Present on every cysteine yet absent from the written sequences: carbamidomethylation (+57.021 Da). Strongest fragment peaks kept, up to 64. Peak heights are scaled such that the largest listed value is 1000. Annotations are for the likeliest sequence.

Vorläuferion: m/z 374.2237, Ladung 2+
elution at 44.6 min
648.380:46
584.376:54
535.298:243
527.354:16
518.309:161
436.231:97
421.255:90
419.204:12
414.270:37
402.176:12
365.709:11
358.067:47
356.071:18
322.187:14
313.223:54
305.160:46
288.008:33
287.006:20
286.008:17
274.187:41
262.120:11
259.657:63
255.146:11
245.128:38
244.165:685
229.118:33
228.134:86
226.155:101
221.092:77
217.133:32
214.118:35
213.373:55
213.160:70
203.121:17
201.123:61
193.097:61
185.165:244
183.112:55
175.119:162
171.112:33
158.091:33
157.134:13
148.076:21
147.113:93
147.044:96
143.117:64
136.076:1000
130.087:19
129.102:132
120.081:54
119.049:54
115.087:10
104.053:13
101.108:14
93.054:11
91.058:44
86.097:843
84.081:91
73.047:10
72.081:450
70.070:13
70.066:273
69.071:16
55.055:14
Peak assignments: [(147.113, "y(1) +K"), (244.165, "y(2) +P"), (414.270, "y(4) +GI"), (527.354, "y(5) +L"), (584.376, "y(6) +G"), (221.092, "b(2) +YG"), (129.102, "y(1)-18"), (130.087, "y(1)-17"), (226.155, "y(2)-18"), (193.097, "a(2)"), (365.709, "p-17^2"), (143.117, "int(GL-28)"), (171.112, "int(GL)"), (228.134, "int(GLG)"), (70.066, "imm. P"), (84.081, "imm. K-17"), (86.097, "imm. L/I"), (101.108, "imm. K"), (136.076, "imm. Y")]
Proposed sequence: YGLGIPK
Match confidence: high
Modifications: none | Molecular formula: C36H58N8O9 | Precursor mass error: +0.2 ppm | Share of listed intensity explained: 58% | Protein's organism: Dreissena polymorpha | Residues the ladder does not order: G4-I5

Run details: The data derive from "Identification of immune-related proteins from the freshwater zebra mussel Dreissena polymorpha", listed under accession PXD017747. The biological material was derived from Dreissena polymorpha. Digestion of the proteins employed trypsin. Spectra from Q Exactive HF.